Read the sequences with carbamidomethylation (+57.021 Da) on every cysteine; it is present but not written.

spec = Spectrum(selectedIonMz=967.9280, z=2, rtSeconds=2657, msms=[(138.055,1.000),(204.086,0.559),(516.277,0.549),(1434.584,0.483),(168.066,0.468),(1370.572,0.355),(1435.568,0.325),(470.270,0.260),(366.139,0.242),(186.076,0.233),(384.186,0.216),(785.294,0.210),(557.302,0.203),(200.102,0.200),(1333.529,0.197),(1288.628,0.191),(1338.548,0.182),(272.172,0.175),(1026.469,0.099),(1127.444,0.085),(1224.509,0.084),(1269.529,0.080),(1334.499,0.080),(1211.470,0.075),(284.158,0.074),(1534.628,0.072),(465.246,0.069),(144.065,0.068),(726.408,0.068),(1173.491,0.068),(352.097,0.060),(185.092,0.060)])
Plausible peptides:
- AQTTVTCM(+15.99)EN(-17.03)GWSPTPR (0.70)
- anything else (0.30)
Annotation: 1434.584 y12; 1370.572 y12-CH4SO; 470.270 y4; 384.186 b4-H2O; 557.302 y5; 200.102 b2; 1333.529 y11; 272.172 y2; 1026.469 y9; 1269.529 y11-CH4SO; 1173.491 y10

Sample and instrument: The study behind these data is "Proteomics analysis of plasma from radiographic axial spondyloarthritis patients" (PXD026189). The sample originates from Homo sapiens. The sample: material: depleted plasma; time: baseline; treatment: none (pre-treatment); clinical group: axial spondyloarthritis, responder. Protease: trypsin. Instrument | Q Exactive HF.